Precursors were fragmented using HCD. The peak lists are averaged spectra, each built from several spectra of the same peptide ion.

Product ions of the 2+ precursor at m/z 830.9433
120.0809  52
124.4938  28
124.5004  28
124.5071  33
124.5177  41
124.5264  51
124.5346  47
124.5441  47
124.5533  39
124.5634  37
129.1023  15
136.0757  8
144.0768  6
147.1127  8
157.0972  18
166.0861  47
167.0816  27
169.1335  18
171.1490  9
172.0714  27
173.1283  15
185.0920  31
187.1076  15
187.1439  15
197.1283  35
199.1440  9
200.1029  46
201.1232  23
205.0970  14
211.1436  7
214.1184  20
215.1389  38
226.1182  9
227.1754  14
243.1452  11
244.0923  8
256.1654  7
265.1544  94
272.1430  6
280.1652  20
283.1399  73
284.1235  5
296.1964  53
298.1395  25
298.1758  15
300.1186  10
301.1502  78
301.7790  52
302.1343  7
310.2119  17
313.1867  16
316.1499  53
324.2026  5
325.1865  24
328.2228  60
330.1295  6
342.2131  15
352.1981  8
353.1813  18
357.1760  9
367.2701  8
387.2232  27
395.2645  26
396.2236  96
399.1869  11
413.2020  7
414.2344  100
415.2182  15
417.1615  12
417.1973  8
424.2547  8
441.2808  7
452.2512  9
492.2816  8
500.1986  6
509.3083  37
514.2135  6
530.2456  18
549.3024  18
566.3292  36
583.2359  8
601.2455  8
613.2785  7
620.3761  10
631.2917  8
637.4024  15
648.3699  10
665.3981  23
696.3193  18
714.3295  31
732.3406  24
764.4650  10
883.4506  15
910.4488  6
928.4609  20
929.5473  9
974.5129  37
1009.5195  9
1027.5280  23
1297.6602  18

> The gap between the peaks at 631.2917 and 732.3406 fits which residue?
The step is 101.0489; threonine (T) has residue mass 101.0477 and matches it.

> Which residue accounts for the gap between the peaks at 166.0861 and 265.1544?
The separation is 99.0683, consistent with valine (V) at residue mass 99.0684.

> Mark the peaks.
166.0861: y1; 265.1544: y2; 929.5473: y9; 201.1232: b2; 316.1499: b3; 415.2182: b4; 530.2456: b5; 631.2917: b6; 732.3406: b7; 928.4609: b9; 1027.5280: b10; 1297.6602: b13; 298.1395: b3-H2O; 613.2785: b6-H2O; 714.3295: b7-H2O; 910.4488: b9-H2O; 1009.5195: b10-H2O; 173.1283: a2; 387.2232: a4; 256.1654: int GVV; 280.1652: int TPV-H2O; 284.1235: int SDV-H2O; 296.1964: int PVV; 298.1758: int TPV; 302.1343: int SDV; 313.1867: int VVN; 330.1295: int DVD; 395.2645: int PVVV; 417.1615: int SDVD; 417.1973: int VDTT; 509.3083: int PVVVN; 566.3292: int PVVVNG; 120.0809: imm F

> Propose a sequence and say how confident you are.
{"LSDVDTTPVVVNGVVF": 0.99}

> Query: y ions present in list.
y1, y2 and y9.

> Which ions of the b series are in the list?
b2, b3, b4, b5, b6, b7, b9, b10 and b13.